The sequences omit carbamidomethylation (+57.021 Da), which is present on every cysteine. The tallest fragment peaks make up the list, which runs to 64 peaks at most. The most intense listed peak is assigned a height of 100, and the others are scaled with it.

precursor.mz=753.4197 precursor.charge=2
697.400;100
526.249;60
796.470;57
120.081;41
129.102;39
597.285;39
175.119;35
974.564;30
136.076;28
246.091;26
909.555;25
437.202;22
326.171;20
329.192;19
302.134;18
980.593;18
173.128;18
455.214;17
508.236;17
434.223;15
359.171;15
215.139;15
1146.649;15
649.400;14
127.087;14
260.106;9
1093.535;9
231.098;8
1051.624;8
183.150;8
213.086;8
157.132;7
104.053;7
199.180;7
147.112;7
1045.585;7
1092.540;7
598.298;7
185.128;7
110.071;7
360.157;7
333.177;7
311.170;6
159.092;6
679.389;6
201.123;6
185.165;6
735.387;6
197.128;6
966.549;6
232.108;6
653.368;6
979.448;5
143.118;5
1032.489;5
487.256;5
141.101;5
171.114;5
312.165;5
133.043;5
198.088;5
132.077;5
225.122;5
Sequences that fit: {"(-17.03)-QLTEAAIVPLGTPGR": 0.99}
Formula: C67H112N18O21 | Matched intensity: 56% | Cleavages seen: 10 of 14 | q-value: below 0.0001
Ions assigned: 175.119 is y1, 329.192 is y3, 487.256 is y5, 697.400 is y7, 796.470 is y8, 909.555 is y9, 980.593 is y10, 1051.624 is y11, 225.122 is b2, 326.171 is b3, 455.214 is b4, 526.249 is b5, 597.285 is b6, 312.165 is y3-NH3, 679.389 is y7-H2O, 437.202 is b4-H2O, 508.236 is b5-H2O, 197.128 is a2, 143.118 is LG-CO internal, 157.132 is AI-CO internal, 171.114 is LG internal, 185.128 is AI internal, 213.086 is TE-H2O internal, 215.139 is LT internal, 231.098 is TE internal, 302.134 is TEA internal

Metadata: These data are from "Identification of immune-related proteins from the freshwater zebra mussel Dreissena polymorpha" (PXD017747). Species: Dreissena polymorpha. The proteins were cleaved with trypsin. Mass spectrometer: Q Exactive HF.